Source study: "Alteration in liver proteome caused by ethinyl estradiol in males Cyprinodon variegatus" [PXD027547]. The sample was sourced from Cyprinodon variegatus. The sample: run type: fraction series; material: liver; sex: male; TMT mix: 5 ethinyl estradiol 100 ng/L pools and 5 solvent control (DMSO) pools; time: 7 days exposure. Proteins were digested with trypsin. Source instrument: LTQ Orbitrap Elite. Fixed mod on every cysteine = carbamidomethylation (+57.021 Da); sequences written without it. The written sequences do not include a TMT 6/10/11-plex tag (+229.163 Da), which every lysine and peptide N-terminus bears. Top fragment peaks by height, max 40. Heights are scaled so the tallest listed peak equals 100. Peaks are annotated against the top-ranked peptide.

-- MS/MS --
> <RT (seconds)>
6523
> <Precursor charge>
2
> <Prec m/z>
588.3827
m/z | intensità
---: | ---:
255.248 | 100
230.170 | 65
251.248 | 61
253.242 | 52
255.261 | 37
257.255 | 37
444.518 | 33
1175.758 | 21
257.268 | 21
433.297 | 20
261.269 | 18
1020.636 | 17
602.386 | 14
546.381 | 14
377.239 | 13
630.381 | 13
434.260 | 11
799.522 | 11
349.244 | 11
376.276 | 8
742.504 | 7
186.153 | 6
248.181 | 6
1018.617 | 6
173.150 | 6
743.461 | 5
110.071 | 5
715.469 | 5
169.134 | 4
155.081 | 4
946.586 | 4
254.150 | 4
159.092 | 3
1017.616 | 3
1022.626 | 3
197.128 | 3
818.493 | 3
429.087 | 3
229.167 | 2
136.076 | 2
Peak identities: y1 (376.28), y2 (433.30), y3 (546.38), y5 (742.50), y6 (799.52), b1 (377.24), b2 (434.26), b4 (630.38), b5 (743.46), a1 (349.24), a4 (602.39), a5 (715.47), parent (1175.76), tag ion (230.17)
Putative peptide: FGPVIGK (very strong, 98%)
Modifications: only the fixed ones | Calculated mass: 1174.7480 Da | Precursor mass error: +2.4 ppm | Explained intensity: 33% | Cleavages seen: 5 of 6 | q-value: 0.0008 | Protein match: Peroxisomal sarcosine oxidase (A0A3Q2CPC8) | Residues: 351-357 | Species: Cyprinodon variegatus | Measured neutral mass: 1174.751 Da